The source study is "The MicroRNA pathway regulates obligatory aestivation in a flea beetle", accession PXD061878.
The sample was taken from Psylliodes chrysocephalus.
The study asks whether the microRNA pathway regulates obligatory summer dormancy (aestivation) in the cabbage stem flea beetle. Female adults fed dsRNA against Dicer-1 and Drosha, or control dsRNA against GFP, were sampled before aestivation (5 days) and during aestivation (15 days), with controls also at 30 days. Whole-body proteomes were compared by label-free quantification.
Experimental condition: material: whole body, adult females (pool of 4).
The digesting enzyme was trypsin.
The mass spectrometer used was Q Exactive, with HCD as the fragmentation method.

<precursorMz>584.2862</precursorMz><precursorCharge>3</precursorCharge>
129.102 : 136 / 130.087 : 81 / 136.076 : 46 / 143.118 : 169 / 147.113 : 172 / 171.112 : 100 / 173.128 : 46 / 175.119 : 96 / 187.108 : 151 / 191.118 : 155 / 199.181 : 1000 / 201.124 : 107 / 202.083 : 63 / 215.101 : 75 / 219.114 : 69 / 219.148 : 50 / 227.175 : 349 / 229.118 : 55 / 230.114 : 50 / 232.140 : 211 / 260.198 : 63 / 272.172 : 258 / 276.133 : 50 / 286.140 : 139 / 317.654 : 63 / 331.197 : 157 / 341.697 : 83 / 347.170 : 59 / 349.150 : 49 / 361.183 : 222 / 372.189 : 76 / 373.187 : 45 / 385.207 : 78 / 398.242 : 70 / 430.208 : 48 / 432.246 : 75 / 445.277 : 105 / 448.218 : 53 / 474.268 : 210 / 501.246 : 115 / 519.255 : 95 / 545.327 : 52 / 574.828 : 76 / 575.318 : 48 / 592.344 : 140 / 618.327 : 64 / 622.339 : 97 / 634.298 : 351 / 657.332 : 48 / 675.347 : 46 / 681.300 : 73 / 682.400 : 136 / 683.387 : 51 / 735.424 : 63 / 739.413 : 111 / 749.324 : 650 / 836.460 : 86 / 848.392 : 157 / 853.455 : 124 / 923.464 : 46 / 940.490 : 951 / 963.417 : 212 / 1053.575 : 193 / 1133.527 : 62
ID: AFQTAVGLDVDC[+57.0215]LEGR (prob. 0.99)
Modifications: carbamidomethylation on C12; Chemical formula: C74H119N21O26S; Calculated mass: 1749.8356 Da; Precursor error: +0.7 ppm; Share of listed intensity explained: 35%; Bonds covered: 14 of 15; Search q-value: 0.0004
Interpreted peaks: 175.119 y1 +R | 232.140 y2 +G | 361.183 y3 +E | 474.268 y4 +L | 634.298 y5 +C[+57.0215] | 317.654 y5(2+) | 749.324 y6 +D | 848.392 y7 +V | 963.417 y8 +D | 1133.527 y10 +GL | 219.114 b2 +AF | 347.170 b3 +Q | 448.218 b4 +T | 519.255 b5 +A | 618.327 b6 +V | 675.347 b7 +G | 430.208 b4-H2O | 501.246 b5-H2O | 657.332 b7-H2O | 191.118 a2 | 286.140 int(GLD) | 385.207 int(VGLD)